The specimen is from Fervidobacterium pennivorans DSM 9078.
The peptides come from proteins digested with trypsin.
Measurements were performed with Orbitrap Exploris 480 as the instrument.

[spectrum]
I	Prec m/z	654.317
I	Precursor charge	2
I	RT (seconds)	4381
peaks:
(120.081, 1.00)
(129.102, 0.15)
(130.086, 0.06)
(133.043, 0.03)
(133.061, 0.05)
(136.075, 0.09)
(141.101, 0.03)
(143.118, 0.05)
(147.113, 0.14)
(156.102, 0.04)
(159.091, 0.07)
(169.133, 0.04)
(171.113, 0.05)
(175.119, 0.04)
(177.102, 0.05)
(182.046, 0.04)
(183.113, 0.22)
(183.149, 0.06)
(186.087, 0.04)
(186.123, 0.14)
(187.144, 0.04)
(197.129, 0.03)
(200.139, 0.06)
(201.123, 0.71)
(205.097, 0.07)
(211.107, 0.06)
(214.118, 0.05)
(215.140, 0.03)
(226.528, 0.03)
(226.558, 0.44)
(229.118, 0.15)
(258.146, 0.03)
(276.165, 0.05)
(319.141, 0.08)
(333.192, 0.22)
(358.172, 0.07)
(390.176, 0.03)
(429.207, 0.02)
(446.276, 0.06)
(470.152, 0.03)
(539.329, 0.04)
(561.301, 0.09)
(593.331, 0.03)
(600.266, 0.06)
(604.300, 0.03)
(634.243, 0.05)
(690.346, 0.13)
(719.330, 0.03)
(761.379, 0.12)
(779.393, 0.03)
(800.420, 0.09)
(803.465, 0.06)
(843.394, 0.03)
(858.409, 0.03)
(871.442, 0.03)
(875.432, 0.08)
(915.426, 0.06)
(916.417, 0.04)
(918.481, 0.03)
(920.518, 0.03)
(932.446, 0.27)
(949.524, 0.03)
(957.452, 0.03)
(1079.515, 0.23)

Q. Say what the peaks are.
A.
ion	m/z
y1 +K	147.113
y2 +W	333.192
y3 +I	446.276
y4 +D	561.301
y5 +E	690.346
y6 +A	761.379
y7 +N	875.432
y8 +G	932.446
y9 +F	1079.515
b2 +EV	229.118
y1-H2O	129.102
y1-NH3	130.086
y7-H2O 2+	429.207
y8-NH3	915.426
b2-H2O	211.107
b3-H2O	358.172
a2	201.123
internal-FG-CO	177.102
internal-NA	186.087
internal-FG	205.097
internal-FGN	319.141
internal-FGNA	390.176
F immonium	120.081
W immonium	159.091

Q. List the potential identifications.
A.
  EVFGNAEDIWK (secure, 99%)

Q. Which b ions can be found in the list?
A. b2.

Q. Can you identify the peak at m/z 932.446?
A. The ion y8 accounts for m/z 932.446: the last 8 residues (GNAEDIWK), charge 1+.